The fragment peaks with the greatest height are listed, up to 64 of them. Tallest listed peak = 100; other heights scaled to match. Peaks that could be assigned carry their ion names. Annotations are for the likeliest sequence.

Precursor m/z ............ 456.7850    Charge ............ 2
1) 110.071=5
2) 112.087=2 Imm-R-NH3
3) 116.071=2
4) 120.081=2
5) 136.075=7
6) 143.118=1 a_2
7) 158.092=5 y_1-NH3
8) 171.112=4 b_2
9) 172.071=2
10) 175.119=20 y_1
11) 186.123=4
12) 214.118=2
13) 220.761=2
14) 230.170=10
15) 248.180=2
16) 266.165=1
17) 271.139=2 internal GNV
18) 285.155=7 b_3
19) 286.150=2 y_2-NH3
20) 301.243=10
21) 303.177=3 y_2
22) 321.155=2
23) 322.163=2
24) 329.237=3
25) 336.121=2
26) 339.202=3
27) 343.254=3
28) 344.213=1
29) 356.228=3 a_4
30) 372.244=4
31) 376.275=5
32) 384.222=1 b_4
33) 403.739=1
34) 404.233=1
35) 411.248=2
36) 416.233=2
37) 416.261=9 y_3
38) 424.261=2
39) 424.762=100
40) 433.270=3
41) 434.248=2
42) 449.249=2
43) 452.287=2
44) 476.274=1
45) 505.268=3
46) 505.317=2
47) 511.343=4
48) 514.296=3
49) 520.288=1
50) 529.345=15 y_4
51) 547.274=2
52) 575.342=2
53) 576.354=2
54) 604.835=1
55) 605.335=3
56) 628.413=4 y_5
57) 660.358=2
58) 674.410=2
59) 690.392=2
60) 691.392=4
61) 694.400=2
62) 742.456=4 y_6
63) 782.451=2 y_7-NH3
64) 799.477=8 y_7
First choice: LGNVLIQR (high)
Calculated monoisotopic mass: 911.5553 Da | Precursor error: +0.2 ppm | Order not shown by the fragments: none

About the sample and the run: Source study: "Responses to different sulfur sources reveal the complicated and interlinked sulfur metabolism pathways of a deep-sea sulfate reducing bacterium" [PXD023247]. Sample organism: Oceanidesulfovibrio marinus. Conditions of this sample: run type: fraction series; strain: CS1; material: cells. The peptides result from digestion with trypsin. Precursors were fragmented using HCD; instrument: Q Exactive Plus.